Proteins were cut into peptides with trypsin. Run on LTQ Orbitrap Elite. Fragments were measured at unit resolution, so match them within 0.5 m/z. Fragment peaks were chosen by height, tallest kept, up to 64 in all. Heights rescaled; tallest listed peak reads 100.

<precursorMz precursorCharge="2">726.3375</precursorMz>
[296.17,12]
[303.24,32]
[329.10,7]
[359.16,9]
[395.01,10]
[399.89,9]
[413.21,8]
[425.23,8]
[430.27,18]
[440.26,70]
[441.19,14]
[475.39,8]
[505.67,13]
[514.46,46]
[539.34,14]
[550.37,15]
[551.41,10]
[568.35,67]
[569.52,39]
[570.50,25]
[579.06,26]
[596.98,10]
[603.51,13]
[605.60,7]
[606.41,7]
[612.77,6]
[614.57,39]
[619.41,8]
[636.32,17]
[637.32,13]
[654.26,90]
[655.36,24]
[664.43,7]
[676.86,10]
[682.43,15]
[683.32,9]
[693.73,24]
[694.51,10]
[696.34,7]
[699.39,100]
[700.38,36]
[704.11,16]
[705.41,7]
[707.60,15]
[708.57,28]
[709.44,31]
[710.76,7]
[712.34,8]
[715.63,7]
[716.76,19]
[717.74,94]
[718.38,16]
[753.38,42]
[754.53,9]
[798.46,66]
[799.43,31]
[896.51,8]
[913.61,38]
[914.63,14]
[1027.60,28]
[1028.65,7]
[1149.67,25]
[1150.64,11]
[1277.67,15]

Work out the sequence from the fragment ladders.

The precursor is at m/z 726.3375, its charge is 2+, and its neutral mass is 1450.660 Da.

y series, C-terminal residue first, counted from water plus a proton (19.018):
y2 303.24: +284.22 = a gap, perhaps F + H, or H + M(+15.99), or K/Q + R
y3 440.26: +137.02 = H
y4 568.35: +128.09 = K/Q
y5 699.39: +131.04 = M
y6 798.46: +99.07 = V
y7 913.61: +115.15 = D
y8 1027.60: +113.99 = N
From the end of the y ladder to the whole peptide (MH+): 424.07 = an unresolved gap

b fragments, read from the N-terminus, starting with one proton (1.007):
b ion 296.17: +295.16 = an unresolved gap
b ion 425.23: +129.06 = E
b ion 539.34: +114.11 = N
b ion 654.26: +114.92 = D
b ion 753.38: +99.12 = V
b ion 1149.67: +396.29 = an unresolved gap
b ion 1277.67: +128.00 = K/Q
From the end of the b ladder to the whole peptide (MH+, less water): 155.99 = R

Partial sequence: [gap 295.16]ENDVM(K/Q)H(K/Q)R.

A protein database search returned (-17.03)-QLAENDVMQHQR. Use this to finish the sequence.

295.16 Da is (-17.03)-QLA, whose residues add up to 295.153.
Whole peptide: calculated 1450.662 Da, measured 1450.660.

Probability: 0.99
Peak annotations: 699.39 -> y5+, 717.74 -> parent-H2O++, 654.26 -> b6+, 440.26 -> y3+, 568.35 -> y4+, 798.46 -> y6+, 514.46 -> y8++, 753.38 -> b7+, 614.57 -> y10++, 913.61 -> y7+, 700.38 -> y5+ iso1, 303.24 -> y2+, 799.43 -> y6+ iso1, 1027.60 -> y8+, 579.06 -> y9++, 1149.67 -> b10+, 655.36 -> b6+ iso1, 636.32 -> b6-H2O+, 550.37 -> y4-H2O+, 1277.67 -> b11+, 682.43 -> y5-NH3+, 539.34 -> b5+, 914.63 -> y7+ iso1, 441.19 -> y3+ iso1, 296.17 -> b3+, 1150.64 -> b10+ iso1, 754.53 -> b7+ iso1, 399.89 -> y6++, 425.23 -> b4+, 896.51 -> y7-NH3+, 1028.65 -> y8+ iso1